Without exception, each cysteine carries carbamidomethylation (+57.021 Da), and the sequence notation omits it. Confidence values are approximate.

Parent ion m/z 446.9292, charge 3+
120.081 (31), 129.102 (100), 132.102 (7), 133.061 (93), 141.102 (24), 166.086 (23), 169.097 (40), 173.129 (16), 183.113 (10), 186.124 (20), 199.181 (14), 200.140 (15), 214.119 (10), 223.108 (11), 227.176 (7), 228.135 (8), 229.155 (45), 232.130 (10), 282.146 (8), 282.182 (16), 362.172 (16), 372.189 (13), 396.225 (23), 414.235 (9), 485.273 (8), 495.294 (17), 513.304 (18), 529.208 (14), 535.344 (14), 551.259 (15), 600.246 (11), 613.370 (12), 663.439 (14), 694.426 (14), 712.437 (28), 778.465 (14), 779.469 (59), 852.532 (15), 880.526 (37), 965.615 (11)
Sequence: AKGDLKVPAINVN
Estimated confidence: very high, 99%
Molecular formula: C59H103N17O18
Monoisotopic mass: 1337.7667 Da
Protein: Adenosylhomocysteinase (ahcy-1, P27604)
Protein positions: 171-183
Protein's organism: Caenorhabditis elegans
Specificity: one end was not made by the enzyme
Assigned peaks: b3-H2O++ 120.081, y1+ 133.061, b2-NH3+ 183.113, b2+ 200.140, y2-H2O+ 214.119, y2+ 232.130, internal PAI 282.182, b4+ 372.189, internal PAIN 396.225, internal KGDL 414.235, b5+ 485.273, internal PAINV 495.294, b6+ 613.370, b7-H2O+ 694.426, b7+ 712.437, a9+ 852.532, b9+ 880.526

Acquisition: The sample was taken from Caenorhabditis elegans. Sample details: strain: syp-4::ha(ie29); gfp::cosa-1(meIs8); genotype: HA-tagged SYP-4, GFP-tagged COSA-1; material: meiotic nuclei from germline; time: young adult (48 hours after L1); medium: peptone-enriched nematode growth medium with E. coli OP50; treatment: bait: anti-HA antibody (SYP-4::HA); extract: anti-HA immunoprecipitation, in-gel digestion. Enzyme used for proteolysis: chymotrypsin.